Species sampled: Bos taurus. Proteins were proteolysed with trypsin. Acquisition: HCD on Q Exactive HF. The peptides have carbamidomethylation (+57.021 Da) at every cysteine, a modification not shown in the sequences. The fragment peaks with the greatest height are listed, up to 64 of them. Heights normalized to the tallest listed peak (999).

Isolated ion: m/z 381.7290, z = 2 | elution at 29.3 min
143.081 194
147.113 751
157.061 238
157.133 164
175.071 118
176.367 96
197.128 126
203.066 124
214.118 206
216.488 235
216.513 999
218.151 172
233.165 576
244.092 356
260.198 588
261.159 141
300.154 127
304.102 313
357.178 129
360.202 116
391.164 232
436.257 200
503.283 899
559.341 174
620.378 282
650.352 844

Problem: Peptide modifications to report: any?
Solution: No reportable modification.

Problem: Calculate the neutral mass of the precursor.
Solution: Subtract 1.00728 from the m/z and multiply the result by 2: 761.443 Da.

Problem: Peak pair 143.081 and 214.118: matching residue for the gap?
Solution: The gap comes to 71.037. The residue that fits is alanine (A), residue mass 71.037.

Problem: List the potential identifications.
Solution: AAALAFAK (near certain, 98%)

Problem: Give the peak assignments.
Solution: b2 143.08, y1 147.11, b3 214.12, y2 218.15, y4 436.26, y6 620.38

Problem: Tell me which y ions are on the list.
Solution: y1, y2, y4 and y6.

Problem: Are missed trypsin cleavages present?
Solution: Zero missed sites.

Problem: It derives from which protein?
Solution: Dehydrogenase/reductase SDR family member 6 (BDH2, Q3T046), residues 21 to 28.

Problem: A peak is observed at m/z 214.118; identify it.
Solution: The peak at m/z 214.118 belongs to b3, i.e. the first 3 residues (AAA), charge 1+.